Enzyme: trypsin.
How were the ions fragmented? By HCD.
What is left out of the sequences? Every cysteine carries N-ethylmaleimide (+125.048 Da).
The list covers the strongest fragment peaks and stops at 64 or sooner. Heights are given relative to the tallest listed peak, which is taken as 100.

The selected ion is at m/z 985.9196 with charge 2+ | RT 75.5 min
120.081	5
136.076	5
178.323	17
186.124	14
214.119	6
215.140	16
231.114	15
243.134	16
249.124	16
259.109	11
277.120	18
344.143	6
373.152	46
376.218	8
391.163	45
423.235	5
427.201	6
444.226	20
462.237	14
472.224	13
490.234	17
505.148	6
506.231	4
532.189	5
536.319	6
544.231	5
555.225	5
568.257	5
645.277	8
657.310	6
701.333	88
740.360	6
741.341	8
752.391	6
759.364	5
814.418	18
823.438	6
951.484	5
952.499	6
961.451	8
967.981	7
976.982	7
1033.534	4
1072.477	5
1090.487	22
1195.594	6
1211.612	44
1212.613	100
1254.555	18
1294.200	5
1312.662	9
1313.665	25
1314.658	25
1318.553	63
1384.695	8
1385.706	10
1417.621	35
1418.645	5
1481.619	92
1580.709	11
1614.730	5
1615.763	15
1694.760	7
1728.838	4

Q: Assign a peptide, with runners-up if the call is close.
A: EFNVYCEM(ox)LPCTQK - firm

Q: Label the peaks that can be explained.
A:
120.081	F immonium
136.076	Y immonium
186.124	int(NV-28)
214.119	int(NV)
249.124	a2
259.109	b2-18
277.120	b2
373.152	b3-18
376.218	y3
391.163	b3
462.237	a4
472.224	b4-18
490.234	b4
505.148	int(CEM(ox))
555.225	int(PCTQ)
701.333	y5
814.418	y6
961.451	y7
1072.477	y8-18
1090.487	y8
1254.555	y9-64
1318.553	y9
1417.621	y10-64
1481.619	y10
Probable second peptide in the scan: EIIDDATPYQASELFTR (2+, m/z 984.98): b2 243.134, y3 423.235, y4 536.319, b6 657.310, y7 823.438, y10 1211.612, y11 1312.662